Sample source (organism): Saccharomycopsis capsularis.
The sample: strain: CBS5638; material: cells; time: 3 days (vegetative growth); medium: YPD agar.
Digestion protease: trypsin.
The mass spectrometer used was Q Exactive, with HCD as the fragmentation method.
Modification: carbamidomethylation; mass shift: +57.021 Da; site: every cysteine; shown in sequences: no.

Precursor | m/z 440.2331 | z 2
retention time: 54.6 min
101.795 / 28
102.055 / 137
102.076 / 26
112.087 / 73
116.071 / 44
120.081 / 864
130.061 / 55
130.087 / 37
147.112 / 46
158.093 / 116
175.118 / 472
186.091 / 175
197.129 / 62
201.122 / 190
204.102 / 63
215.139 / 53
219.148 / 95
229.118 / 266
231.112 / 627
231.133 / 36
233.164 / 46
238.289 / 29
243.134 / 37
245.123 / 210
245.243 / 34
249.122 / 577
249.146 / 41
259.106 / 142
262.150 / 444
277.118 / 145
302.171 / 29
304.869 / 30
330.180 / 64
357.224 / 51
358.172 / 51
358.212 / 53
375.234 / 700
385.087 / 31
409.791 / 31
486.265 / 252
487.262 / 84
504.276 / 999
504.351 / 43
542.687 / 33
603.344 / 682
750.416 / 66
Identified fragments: 175.118 -> y(1) +R; 262.150 -> y(2) +S; 375.234 -> y(3) +L; 504.276 -> y(4) +E; 603.344 -> y(5) +V; 750.416 -> y(6) +F; 277.118 -> b(2) +EF; 158.093 -> y(1)-NH3; 245.123 -> y(2)-NH3; 357.224 -> y(3)-H2O; 486.265 -> y(4)-H2O; 259.106 -> b(2)-H2O; 358.172 -> b(3)-H2O; 102.055 -> a(1); 249.122 -> a(2); 201.122 -> internal LS; 215.139 -> internal EL-CO; 229.118 -> internal VE; 243.134 -> internal EL; 112.087 -> imm R-NH3; 120.081 -> imm F
Assignment: EFVELSR [99%]
Formula: C39H62N10O13
Monoisotopic mass: 878.4498 Da
Matched intensity: 78%
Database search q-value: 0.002
Observed mass: 878.452 Da